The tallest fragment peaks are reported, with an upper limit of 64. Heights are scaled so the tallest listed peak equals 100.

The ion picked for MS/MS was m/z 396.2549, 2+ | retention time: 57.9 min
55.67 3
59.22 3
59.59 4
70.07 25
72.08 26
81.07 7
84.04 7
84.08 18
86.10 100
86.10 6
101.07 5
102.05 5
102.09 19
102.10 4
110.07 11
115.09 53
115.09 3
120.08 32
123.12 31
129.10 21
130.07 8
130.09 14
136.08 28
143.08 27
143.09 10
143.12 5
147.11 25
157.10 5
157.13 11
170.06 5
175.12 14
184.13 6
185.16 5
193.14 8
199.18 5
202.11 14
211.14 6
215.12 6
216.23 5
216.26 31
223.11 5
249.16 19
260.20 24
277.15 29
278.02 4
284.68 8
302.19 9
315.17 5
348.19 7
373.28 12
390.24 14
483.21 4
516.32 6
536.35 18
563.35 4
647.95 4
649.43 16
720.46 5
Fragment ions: 147.11 = y1+, 260.20 = y2+, 373.28 = y3+, 536.35 = y4+, 649.43 = y5+, 720.46 = y6+, 143.08 = b2+, 129.10 = y1-H2O+, 130.09 = y1-NH3+, 115.09 = a2+, 348.19 = int. ALY, 390.24 = int. LYL, 84.08 = imm K-NH3, 86.10 = imm L/I, 136.08 = imm Y
Hits:
- AALYLIK (speculative, 35%)
- AALYILK (speculative, 30%)
- AALYLLK (speculative, 30%)

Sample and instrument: The peptides result from digestion with trypsin. Acquired on Q Exactive HF-X with HCD.